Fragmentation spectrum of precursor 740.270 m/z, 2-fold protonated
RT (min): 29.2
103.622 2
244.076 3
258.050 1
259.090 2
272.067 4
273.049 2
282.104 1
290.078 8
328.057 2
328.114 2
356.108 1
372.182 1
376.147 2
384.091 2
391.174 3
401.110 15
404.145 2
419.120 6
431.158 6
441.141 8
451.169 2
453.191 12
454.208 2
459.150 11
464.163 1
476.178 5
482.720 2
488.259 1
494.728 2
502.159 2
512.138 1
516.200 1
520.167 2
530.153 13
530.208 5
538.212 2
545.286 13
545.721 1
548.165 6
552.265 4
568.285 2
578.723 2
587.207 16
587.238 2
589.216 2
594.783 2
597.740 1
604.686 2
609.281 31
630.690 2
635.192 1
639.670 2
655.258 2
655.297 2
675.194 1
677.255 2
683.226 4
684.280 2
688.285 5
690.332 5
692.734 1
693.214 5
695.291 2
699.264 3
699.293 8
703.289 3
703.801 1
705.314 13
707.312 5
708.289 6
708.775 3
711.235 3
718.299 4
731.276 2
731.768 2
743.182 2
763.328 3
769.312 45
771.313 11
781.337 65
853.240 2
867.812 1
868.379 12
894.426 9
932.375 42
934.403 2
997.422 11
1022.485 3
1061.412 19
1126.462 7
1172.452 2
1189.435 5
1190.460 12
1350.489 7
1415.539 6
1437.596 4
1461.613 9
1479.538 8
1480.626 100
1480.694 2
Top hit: EC[+57.0215]EEYC[+57.0215]GVMM[+15.9949]R
Confidence in the match: about even
Next best: EC[+57.0215]EEYC[+57.0215]GVM[+15.9949]MR (about even)
The fragments leave the site open.
Measured neutral mass: 1478.525 Da
Identified fragments (first sequence): 769.312 (y6+), 932.375 (y7+), 609.281 (y5+), 1061.412 (y8+), 401.110 (b3-H2O+), 705.314 (y6-CH4SO+), 530.153 (b4-H2O+), 545.286 (y5-CH4SO+), 1190.460 (y9+), 453.191 (y3+), 868.379 (y7-CH4SO+), 997.422 (y8-CH4SO+), 290.078 (b2+), 1479.538 (precursor+), 1350.489 (y10+), 1126.462 (y9-CH4SO+), 419.120 (b3+), 548.165 (b4+), 693.214 (b5-H2O+), 272.067 (b2-H2O+), 683.226 (a5+), 552.265 (y4+), 711.235 (b5+), 520.167 (a4+), 731.768 (precursor-NH3++), 731.276 (precursor-H2O++), 1172.452 (y9-H2O+), 853.240 (b6-H2O+), 488.259 (y4-CH4SO+)

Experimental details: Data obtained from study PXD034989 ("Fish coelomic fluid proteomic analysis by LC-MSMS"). Protease: trypsin. Instrument: timsTOF Pro.